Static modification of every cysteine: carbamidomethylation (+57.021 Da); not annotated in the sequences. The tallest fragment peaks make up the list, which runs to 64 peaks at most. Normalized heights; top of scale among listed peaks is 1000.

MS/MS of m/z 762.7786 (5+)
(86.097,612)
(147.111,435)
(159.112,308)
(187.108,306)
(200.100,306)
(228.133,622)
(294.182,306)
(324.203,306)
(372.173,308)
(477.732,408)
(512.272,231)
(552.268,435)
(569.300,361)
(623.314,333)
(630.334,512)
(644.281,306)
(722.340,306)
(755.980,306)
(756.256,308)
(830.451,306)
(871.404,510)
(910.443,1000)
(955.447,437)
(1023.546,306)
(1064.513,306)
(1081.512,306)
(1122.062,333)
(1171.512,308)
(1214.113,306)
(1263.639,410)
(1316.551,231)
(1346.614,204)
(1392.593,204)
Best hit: QVINNACATQAIVSVLLNCTHQDVHLGETLSEFK
Assignment confidence: fairly confident
PTMs: only the fixed ones
Chemical formula: C163H265N47O54S2
Monoisotopic mass: 3808.8876 Da
Precursor mass error: -8.1 ppm
Cleavages seen: 11 of 33
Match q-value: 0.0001
From protein: Ubiquitin carboxyl-terminal hydrolase isozyme L5 (UCHL5, Q9Y5K5)
Taxon: Homo sapiens
Marked peaks: 86.097 [imm(L/I)]; 147.111 [y1]; 159.112 [internal VS-CO]; 187.108 [internal VS]; 228.133 [b2]; 294.182 [y2]; 512.272 [y9^2]; 552.268 [b5-NH3]; 569.300 [b5]; 623.314 [b6-NH3]; 630.334 [y11^2]; 871.404 [b8]; 910.443 [y8]; 955.447 [b9-NH3]; 1023.546 [y9]; 1064.513 [y18^2]; 1214.113 [y21^2]; 1263.639 [y22^2]

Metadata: The sample derives from Homo sapiens. Deep one-shot shotgun proteome profiling of a human induced pluripotent stem cell line using a two-meter monolithic silica C18 capillary column without prefractionation. Measurements were done in triplicate to build a customized protein database; there are no experimental groups. enzyme=trypsin. The instrument was TripleTOF 5600.